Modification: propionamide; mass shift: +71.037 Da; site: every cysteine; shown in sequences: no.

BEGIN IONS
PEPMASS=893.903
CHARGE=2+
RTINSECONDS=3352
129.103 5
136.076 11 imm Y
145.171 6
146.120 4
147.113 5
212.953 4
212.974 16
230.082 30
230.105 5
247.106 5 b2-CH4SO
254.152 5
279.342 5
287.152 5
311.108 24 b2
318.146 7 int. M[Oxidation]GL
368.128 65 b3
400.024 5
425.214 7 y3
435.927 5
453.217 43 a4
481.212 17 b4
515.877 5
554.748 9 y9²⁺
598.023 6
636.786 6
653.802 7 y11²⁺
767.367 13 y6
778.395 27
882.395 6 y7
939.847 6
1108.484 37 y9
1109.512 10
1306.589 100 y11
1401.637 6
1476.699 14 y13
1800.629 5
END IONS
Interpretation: YM[Oxidation]GLPTPEDNLDSYR
How sure: firm
Next best: none close
Molecular formula: C77H115N19O28S | Share of listed intensity explained: 68% | Bonds covered: 7 of 14 | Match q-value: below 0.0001 | Organism: Bos taurus | Observed mass: 1785.791 Da | Order not shown by the fragments: Y1-M2, P5-T6, P7-E8, N10-D12, S13-R15

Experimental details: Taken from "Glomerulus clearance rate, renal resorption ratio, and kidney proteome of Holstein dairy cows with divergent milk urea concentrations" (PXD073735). This one is from Bos taurus. Sample conditions: strain: German Holstein; material: kidney cortex and medulla; medium: total mixed ration, 15% crude protein. The enzyme used for digestion was trypsin. Spectrometer: Q Exactive HF.